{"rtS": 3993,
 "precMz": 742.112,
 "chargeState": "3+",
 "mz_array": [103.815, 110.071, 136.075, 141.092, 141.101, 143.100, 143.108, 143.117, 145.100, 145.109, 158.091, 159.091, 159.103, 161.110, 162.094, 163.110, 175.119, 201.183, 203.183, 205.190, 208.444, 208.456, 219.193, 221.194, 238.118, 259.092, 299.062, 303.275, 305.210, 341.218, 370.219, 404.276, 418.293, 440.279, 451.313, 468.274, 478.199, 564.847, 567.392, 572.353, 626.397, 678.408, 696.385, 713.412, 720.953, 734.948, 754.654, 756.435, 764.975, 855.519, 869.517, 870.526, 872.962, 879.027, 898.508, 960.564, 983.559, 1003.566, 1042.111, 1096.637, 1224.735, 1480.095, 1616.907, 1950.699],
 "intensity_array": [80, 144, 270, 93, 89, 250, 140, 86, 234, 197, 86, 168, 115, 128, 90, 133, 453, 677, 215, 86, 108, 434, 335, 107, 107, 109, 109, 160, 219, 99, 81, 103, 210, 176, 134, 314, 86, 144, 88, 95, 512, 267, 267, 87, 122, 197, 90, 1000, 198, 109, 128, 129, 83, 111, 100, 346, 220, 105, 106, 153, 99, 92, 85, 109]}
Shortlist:
#1 (itraq8)-YLDK(itraq8)LNIPSALVNR (very strong)
Modifications: an iTRAQ 8-plex tag on the N-terminus and an iTRAQ 8-plex tag on K4 | Matched intensity: 40% | Cleavages seen: 8 of 13 | Neutral mass: 2223.314 Da | Residues the ladder does not order: L2-D3, P8-S9, A10-N13
Peak identities:
- 136.075: imm(Y)
- 158.091: y1-NH3
- 175.119: y1
- 305.210: tag ion
- 341.218: internal LNI
- 370.219: y3-H2O
- 440.279: a1
- 468.274: b1
- 564.847: b4++
- 572.353: y5
- 678.408: b6++
- 696.385: b3
- 734.948: b7++
- 756.435: y7
- 764.975: y11++
- 869.517: y8
- 870.526: y13-NH3++
- 879.027: y13++
- 983.559: y9
- 1096.637: y10
- 1224.735: b5-NH3

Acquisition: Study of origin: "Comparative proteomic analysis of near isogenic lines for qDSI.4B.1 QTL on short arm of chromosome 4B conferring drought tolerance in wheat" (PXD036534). Biological source: Triticum aestivum. Near-isogenic wheat lines differing at the drought tolerance QTL qDSI.4B.1 on chromosome 4BS (tolerant versus susceptible isolines) were grown under well-watered or drought stress conditions, and flag leaves were sampled 7 days after anthesis. Leaf proteomes were compared by iTRAQ 8-plex labelling to find proteins behind the tolerance, with three biological replicates. Sample details: strain: near-isogenic line pair qDSI.4B.1-8; material: flag leaf; time: 7 days after anthesis; fraction: 8. Protease used: trypsin. The peptides were measured on Q Exactive HF.